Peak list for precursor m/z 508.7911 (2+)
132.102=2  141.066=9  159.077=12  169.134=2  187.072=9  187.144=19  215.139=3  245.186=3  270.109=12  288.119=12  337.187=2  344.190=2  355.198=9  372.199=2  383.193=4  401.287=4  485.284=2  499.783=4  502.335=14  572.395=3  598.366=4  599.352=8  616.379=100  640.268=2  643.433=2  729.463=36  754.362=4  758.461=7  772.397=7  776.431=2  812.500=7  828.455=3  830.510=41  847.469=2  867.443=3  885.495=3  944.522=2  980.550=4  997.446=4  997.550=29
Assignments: 132.10 (y(1) +I); 245.19 (y(2) +L); 401.29 (y(3) +R); 502.34 (y(4) +T); 616.38 (y(5) +N); 729.46 (y(6) +I); 830.51 (y(7) +T); 187.07 (b(2) +GE); 288.12 (b(3) +T); 772.40 (b(7)); 598.37 (y(5)-H2O); 599.35 (y(5)-NH3); 812.50 (y(7)-H2O); 270.11 (b(3)-H2O); 383.19 (b(4)-H2O); 159.08 (a(2)); 499.78 (precursor-H2O++); 187.14 (int. TI-CO); 215.14 (int. TI); 372.20 (int. NTR); 485.28 (int. INTR)
Possible peptides:
1) GETINTRLI (0.99)
Modifications: none
Intensity explained: 77%
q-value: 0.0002
Residues whose order the peaks leave open: G1-E2

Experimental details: Source species: Homo sapiens. Sample details: material: primary tumor tissue (large intestine); clinical group: mucinous adenocarcinoma; extract: HLA class I peptides (W6/32 immunoprecipitation). The experiment did not involve protease digestion of the sample. MS instrument: Orbitrap Ascend.